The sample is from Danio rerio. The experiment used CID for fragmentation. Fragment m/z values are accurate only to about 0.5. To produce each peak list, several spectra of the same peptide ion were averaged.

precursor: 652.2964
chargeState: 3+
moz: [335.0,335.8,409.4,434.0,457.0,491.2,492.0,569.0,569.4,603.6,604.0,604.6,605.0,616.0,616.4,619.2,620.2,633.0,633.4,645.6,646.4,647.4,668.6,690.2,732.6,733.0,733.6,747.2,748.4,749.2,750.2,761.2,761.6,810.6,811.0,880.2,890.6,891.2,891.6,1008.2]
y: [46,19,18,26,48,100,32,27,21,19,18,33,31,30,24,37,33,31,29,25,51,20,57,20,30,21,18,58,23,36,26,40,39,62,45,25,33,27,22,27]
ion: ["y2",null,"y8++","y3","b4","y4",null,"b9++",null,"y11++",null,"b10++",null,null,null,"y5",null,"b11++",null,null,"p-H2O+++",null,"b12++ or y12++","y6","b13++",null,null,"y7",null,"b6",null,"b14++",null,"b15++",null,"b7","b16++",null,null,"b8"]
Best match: TQNIYEMQEAGAQGVC[Carbamidomethyl]R
Posterior probability: 0.99
Modifications: carbamidomethylation on C16; Molecular formula: C79H127N25O29S2; Calculated mass: 1953.8673 Da